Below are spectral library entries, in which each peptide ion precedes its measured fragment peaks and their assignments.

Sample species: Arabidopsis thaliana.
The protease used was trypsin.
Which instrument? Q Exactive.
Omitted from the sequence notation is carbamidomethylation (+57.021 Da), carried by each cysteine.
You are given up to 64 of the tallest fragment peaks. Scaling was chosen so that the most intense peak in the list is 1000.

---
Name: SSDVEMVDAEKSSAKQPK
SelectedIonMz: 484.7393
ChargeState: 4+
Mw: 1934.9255
mzs: [136.076,142.086,147.076,147.112,157.061,159.113,167.081,169.097,175.071,175.118,185.093,187.108,187.144,201.123,203.121,210.025,215.102,215.137,226.156,229.117,233.095,240.134,244.165,272.087,290.097,301.186,344.145,354.212,355.197,358.537,387.198,389.164,399.233,429.898,437.260,500.319,501.783,510.589,510.925,518.208,537.301,543.292,585.806,588.295,594.815,597.287,626.266,630.320,644.349,653.314,658.392,709.868,738.398,745.423,755.306,765.390,774.391,782.354,869.390,873.515,927.452,945.471,1002.558,1304.609]
intensities: [62,42,427,112,195,118,42,43,285,44,47,1000,160,69,50,57,350,41,68,145,64,142,613,198,190,48,71,44,157,58,59,46,63,49,112,54,65,48,50,139,200,71,58,41,823,74,41,73,428,167,123,506,39,360,74,235,622,299,918,172,55,42,40,54]
ann: [null,null,"a(2)","y(1)","b(2)-18",null,null,null,"b(2)",null,null,"int DV-28",null,"int VE-28",null,null,"int DV",null,"y(2)-18","int VE",null,null,"y(2)","b(3)-18","b(3)",null,"int DVE","y(3)-18","y(3)-17","y(10)(3+)",null,"b(4)",null,"y(12)(3+)","y(8)(2+)","y(4)","y(9)(2+)",null,null,"b(5)","y(10)(2+)",null,"y(11)-18(2+)",null,"y(11)(2+)",null,null,null,"y(12)(2+)",null,"y(6)","y(13)(2+)",null,"y(7)",null,"y(14)-18(2+)","y(14)(2+)",null,null,"y(8)",null,null,"y(9)",null]
Estimated confidence: very high, 99%